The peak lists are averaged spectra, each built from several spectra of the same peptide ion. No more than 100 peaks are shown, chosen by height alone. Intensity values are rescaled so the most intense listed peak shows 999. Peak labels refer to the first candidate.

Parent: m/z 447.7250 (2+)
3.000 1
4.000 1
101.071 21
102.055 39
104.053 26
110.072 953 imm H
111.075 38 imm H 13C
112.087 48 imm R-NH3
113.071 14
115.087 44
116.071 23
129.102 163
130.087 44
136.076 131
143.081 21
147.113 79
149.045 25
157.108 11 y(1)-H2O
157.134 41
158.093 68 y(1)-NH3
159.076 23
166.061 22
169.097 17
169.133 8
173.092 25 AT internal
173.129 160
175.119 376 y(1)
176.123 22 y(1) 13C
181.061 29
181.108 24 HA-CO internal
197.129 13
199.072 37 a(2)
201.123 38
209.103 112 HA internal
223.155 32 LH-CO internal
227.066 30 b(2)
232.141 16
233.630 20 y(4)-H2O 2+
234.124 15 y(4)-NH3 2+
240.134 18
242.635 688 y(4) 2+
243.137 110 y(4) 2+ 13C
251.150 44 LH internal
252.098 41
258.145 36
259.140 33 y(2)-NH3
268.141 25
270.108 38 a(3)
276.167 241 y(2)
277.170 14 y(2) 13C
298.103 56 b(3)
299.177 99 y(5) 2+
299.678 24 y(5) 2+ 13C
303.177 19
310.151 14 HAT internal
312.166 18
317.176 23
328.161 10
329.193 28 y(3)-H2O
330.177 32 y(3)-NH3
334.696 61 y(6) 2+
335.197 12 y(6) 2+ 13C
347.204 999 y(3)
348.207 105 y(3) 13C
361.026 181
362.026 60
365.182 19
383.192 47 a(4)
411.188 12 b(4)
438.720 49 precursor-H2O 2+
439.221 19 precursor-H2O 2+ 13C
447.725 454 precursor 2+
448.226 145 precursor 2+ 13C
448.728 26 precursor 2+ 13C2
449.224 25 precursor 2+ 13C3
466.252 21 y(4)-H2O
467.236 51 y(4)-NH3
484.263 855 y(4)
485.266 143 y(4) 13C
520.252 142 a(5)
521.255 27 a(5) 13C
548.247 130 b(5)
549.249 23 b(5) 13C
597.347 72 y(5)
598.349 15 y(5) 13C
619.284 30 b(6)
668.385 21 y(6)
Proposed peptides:
1) E(-18.01)DALHATR: 0.99
Elemental formula: C37H59N13O13
Explained intensity: 82%
Bond coverage: 6 of 7
Taxon: Escherichia coli
Residues whose order the peaks leave open: E1-D2

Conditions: The sample was prepared from Escherichia coli. Spectra were acquired by HCD fragmentation.